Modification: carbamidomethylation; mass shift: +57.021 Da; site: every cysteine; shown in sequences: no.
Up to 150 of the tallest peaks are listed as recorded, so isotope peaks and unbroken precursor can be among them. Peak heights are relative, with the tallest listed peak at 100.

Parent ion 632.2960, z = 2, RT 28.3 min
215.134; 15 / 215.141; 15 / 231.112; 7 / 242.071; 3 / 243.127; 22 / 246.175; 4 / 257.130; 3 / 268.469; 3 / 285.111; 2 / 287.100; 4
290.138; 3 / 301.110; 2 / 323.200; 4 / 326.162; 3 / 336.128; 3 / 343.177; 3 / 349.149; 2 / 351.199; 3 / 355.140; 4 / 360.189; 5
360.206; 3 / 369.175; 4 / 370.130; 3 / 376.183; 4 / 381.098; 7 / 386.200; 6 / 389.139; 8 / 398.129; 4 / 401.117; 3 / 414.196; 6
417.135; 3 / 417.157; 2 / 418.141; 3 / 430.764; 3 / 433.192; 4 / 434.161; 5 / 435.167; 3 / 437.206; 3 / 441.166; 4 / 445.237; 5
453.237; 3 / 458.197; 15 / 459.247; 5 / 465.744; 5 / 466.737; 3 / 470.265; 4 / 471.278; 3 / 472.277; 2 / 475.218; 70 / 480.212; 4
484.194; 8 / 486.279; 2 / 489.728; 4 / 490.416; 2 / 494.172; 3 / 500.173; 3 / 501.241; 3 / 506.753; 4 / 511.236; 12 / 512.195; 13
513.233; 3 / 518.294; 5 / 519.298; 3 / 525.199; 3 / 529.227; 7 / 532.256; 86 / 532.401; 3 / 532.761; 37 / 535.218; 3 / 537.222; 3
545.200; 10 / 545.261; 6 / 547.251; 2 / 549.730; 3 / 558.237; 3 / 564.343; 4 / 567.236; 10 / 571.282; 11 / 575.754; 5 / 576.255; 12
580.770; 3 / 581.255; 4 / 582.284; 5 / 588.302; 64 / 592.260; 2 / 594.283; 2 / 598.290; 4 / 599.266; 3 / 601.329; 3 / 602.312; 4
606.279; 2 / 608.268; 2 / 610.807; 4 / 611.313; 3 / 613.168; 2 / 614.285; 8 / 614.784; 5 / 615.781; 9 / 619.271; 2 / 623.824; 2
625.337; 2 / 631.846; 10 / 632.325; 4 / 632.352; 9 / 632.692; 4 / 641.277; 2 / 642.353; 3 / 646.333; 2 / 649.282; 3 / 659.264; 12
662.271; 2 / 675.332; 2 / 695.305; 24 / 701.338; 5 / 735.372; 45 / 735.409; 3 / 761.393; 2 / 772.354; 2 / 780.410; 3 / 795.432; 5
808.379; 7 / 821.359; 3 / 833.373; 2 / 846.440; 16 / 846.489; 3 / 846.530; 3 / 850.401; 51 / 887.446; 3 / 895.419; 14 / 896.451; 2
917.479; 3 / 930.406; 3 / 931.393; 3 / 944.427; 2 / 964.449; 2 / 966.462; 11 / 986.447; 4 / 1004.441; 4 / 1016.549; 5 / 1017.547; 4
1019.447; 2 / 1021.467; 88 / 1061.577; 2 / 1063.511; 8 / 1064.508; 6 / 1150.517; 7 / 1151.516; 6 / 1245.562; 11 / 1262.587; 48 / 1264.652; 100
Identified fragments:
475.218  y4
588.302  y5 +I
735.372  y6 +F
850.401  y7 +D
964.449  y8 +N
1021.467  y9 +G
511.236  y9++
1150.517  y10 +E
575.754  y10++
414.196  b4
529.227  b5 +D
343.177  y3-NH3
458.197  y4-NH3
571.282  y5-NH3
833.373  y7-NH3
1004.441  y9-NH3
567.236  y10-NH3++
512.195  b5-NH3
659.264  b6-NH3
772.354  b7-NH3
215.141  a2
386.200  a4
301.110  EGN internal
376.183  DFI internal
434.161  GNDF internal
1151.516  y10 13C
Sequence: LEGNDFIDNAR (secure)
Modified residues: none; Calculated mass: 1262.5891 Da; Matched intensity: 36%; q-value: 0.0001; Measured neutral mass: 1262.577 Da

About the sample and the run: Digestion was done with trypsin.